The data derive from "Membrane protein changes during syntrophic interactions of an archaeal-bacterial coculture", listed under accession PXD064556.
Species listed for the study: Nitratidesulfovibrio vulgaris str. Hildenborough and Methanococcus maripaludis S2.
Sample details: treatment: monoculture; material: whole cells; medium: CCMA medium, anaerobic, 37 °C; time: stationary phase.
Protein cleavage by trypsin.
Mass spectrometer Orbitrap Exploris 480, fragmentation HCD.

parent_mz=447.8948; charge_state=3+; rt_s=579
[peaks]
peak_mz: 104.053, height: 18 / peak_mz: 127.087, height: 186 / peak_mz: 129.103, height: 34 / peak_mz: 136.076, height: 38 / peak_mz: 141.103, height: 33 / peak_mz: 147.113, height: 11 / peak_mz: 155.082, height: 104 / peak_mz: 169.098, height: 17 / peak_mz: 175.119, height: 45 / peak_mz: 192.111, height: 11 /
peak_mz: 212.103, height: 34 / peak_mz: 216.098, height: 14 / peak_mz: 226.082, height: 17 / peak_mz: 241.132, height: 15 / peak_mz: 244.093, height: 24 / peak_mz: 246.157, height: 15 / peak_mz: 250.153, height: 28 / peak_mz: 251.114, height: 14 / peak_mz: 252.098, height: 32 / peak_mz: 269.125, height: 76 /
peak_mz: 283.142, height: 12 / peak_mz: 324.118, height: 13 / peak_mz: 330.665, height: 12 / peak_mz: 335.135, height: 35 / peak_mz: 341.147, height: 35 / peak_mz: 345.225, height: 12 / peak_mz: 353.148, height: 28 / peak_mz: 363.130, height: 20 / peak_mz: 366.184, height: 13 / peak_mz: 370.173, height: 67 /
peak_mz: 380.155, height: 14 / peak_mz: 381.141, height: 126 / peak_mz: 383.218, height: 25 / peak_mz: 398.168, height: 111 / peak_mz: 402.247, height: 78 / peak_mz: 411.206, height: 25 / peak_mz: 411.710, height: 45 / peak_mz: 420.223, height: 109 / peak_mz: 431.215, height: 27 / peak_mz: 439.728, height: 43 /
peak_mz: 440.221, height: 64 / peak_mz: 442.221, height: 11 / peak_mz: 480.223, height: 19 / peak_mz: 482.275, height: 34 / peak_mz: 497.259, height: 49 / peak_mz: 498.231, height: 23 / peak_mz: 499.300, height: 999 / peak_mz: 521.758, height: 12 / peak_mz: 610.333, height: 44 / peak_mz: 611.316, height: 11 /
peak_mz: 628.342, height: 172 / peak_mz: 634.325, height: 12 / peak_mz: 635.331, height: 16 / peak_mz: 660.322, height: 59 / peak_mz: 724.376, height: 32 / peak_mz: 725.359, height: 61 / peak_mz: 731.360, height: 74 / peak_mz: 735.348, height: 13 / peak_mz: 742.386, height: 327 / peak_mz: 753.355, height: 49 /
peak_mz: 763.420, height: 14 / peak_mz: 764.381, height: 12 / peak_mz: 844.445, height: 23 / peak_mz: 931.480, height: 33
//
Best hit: PANQSLAYNHAR
Estimated confidence: fairly confident, 90%
Molecular formula: C57H88N20O18
Precursor mass error: +3.0 ppm
Matched intensity: 14%
Protein: F420-non-reducing hydrogenase subunit alpha (vhuA, Q6LWL5)
Measured neutral mass: 1340.663 Da
Residues whose order the peaks leave open: P1-A2
Annotation: {"y6": 731.36, "y5": 660.32, "y4": 497.26, "y1": 175.12, "imm Y": 136.08, "a2": 141.10, "y8": 931.48, "y3": 383.22, "y7": 844.45, "b5": 498.23, "b5-18": 480.22, "b2": 169.10, "y2": 246.16, "y6^2": 366.18, "y5^2": 330.67, "b3": 283.14, "y9-17^2": 521.76, "parent-17^3": 442.22, "y3^2": 192.11, "b6": 611.32}